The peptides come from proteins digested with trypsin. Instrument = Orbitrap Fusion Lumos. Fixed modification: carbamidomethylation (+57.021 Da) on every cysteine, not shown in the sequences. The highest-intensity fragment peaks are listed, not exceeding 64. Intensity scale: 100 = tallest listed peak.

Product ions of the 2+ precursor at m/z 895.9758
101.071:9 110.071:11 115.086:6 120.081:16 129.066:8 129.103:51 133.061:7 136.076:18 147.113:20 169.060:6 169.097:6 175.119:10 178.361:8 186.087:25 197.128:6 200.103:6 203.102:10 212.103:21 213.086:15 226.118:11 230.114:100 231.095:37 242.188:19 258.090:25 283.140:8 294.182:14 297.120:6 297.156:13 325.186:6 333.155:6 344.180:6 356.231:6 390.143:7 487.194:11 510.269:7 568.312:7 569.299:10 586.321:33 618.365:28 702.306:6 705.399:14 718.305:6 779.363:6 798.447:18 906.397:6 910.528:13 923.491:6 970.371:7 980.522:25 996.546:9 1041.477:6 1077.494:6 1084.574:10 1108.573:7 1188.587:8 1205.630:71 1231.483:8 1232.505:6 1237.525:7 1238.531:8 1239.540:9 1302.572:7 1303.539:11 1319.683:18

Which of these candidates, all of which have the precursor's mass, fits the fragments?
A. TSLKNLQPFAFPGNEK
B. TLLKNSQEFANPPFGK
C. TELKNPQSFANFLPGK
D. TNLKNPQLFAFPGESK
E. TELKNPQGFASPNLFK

(E)
A count of matched b and y ions gives 1 for A, 1 for B, 8 for C, 1 for D and 12 for E.

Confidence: 0.99
Assignments: immonium Q at 101.071, immonium F at 120.081, y1-H2O+ at 129.103, y1+ at 147.113, a2+ at 203.102, b2-H2O+ at 213.086, b2+ at 231.095, internal PQG at 283.140, y2+ at 294.182, internal PNL at 325.186, internal QGF at 333.155, b3+ at 344.180, internal LKN at 356.231, b5-H2O+ at 568.312, b5-NH3+ at 569.299, b5+ at 586.321, y5+ at 618.365, y6+ at 705.399, y8+ at 923.491, y9+ at 980.522, y10+ at 1108.573, y11-NH3+ at 1188.587, y11+ at 1205.630, y12+ at 1319.683